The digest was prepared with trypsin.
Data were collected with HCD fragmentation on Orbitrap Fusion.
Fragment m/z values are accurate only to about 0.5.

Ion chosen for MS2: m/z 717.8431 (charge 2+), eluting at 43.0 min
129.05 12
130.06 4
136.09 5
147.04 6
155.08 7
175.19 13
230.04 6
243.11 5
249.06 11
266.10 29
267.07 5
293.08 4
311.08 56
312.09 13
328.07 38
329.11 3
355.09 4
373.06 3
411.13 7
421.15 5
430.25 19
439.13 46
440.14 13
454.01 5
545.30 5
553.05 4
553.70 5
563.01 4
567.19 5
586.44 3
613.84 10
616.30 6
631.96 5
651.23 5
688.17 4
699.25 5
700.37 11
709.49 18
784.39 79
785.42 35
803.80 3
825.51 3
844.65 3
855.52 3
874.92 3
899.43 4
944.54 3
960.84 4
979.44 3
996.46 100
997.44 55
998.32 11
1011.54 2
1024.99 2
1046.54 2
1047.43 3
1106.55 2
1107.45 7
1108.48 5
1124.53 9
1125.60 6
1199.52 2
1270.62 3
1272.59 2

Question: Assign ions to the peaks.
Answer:
* 175.19 = y1
* 293.08 = b2-H2O
* 311.08 = b2
* 411.13 = a3
* 421.15 = b3-H2O
* 430.25 = y4
* 439.13 = b3
* 440.14 = b3 iso1
* 545.30 = y5
* 616.30 = y6
* 651.23 = b5
* 784.39 = y8
* 785.42 = y8 iso1
* 899.43 = y9
* 979.44 = y10-NH3
* 996.46 = y10
* 997.44 = y10 iso1
* 1106.55 = y11-H2O
* 1107.45 = y11-NH3
* 1108.48 = y11-NH3 iso1
* 1124.53 = y11
* 1125.60 = y11 iso1

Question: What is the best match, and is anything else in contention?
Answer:
- (ac)-MHQPDPAADLAAR: 99%

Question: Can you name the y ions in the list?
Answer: y1, y4, y5, y6, y8, y9, y10 and y11.